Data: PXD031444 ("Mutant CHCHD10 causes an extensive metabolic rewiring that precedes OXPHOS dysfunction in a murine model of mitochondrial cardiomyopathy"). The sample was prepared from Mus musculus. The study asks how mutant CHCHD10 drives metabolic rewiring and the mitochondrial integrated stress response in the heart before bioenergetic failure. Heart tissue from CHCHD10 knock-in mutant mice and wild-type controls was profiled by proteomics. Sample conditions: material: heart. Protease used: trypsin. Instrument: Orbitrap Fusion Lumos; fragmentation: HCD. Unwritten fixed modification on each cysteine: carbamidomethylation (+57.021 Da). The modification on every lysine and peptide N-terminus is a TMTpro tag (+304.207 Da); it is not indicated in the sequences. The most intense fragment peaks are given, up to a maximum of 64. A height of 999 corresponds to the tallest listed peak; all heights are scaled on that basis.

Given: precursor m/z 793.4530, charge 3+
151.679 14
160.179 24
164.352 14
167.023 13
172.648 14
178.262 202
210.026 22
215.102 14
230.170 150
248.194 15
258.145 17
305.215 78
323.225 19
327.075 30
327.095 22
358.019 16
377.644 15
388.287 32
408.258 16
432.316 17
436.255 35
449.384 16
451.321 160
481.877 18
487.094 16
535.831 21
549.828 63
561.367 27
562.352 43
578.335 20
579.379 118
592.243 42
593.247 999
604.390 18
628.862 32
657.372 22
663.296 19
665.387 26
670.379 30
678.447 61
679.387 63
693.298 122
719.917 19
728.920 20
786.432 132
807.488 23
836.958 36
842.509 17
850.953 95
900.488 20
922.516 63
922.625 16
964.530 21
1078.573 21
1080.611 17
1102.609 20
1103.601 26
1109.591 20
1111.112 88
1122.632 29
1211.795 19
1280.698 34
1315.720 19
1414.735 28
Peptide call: MKTEGTTVDEVQK, 0.99
Molecular formula: C84[13C]21H179N19[15N]6O33S
Monoisotopic mass: 2377.3344 Da
Cleavages seen: 10 of 12
Protein match: Complement component C8 alpha chain (C8a, Q8K182)
Location: 362-374
Species: Mus musculus
Order not shown by the fragments: K2-E4
Fragment ions: 305.22 [whole tag], 408.26 [a1], 436.26 [b1], 451.32 [y1], 549.83 [b4++], 561.37 [y2-H2O], 562.35 [y2-NH3], 578.34 [b5++], 579.38 [y2], 628.86 [b6++], 670.38 [b7-H2O++], 678.45 [y3], 679.39 [b7++], 719.92 [b8-H2O++], 728.92 [b8++], 786.43 [b9++], 807.49 [y4], 850.95 [b10++], 900.49 [b11++], 922.52 [y5], 1122.63 [y7], 1280.70 [y9]